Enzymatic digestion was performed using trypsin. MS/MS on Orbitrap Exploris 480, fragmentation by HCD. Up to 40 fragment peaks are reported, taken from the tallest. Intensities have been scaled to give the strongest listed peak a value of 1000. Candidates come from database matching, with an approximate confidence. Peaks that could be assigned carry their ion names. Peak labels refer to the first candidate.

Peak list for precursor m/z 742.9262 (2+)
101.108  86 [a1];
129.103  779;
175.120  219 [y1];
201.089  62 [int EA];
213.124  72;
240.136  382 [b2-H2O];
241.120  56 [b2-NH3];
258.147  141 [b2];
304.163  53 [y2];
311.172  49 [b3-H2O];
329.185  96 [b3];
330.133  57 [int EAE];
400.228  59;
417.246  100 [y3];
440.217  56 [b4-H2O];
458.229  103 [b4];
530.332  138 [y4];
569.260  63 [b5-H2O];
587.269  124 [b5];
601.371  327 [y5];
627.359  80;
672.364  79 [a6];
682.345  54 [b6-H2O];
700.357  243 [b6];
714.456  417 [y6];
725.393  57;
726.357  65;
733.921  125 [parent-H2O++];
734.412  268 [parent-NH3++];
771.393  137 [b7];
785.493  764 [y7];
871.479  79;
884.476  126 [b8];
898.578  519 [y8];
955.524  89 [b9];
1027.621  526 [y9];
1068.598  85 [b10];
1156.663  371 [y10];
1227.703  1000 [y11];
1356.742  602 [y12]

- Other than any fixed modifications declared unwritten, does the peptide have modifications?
  No, nothing to report.

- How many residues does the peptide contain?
  Residues: 13.

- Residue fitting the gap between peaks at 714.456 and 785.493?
  Measured gap 71.037 versus residue mass 71.037: a match to alanine (A).

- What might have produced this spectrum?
  KEAEELALALLER, probability 99%

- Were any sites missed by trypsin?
  Missed cleavages: 1; C-terminal to K1.

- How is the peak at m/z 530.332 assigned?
  The peak at m/z 530.332 comes from y4, that is, the last 4 residues (LLER), charge 1+.

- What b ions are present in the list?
  b2, b3, b4, b5, b6, b7, b8, b9 and b10.